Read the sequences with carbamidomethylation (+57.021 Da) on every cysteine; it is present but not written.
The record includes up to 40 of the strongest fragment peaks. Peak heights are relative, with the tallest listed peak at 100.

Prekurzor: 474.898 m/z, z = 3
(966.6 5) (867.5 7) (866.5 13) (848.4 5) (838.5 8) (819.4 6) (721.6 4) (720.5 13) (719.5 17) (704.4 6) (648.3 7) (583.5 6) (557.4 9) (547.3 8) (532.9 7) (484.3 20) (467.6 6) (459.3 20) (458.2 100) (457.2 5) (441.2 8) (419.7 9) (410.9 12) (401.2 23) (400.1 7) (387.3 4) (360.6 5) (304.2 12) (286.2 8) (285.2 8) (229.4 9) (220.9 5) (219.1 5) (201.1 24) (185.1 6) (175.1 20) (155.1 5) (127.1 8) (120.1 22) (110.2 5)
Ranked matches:
  ATFHFDFVGPER (0.99)
Mods: none; Theoretical neutral mass: 1421.6728 Da; Backbone bonds with an ion: 8 of 11; Organism: Methylorubrum extorquens; Measured neutral mass: 1421.672 Da; Order not shown by the fragments: A1-H4
Explained peaks:
mz,ion
110.2,Imm-H
120.1,Imm-F
155.1,b2-H2O
175.1,y1
201.1,y3++
229.4,b4++ or y4++
286.2,y2-H2O
304.2,y2
401.2,y3
441.2,y4-NH3
457.2,b4
458.2,y4
459.3,y4 isotope
557.4,y5
704.4,y6
719.5,b6
819.4,y7
848.4,b7-H2O
866.5,b7
867.5,b7 isotope
966.6,y8

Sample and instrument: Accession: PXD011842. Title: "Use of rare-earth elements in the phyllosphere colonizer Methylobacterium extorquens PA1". The sample was prepared from Methylorubrum extorquens PA1. Sample details: strain: PA1; material: bacterial cells. Peptides were produced with trypsin as the protease. MS instrument: Orbitrap Fusion | fragmentation: HCD. Fragment tolerance: 0.5 m/z.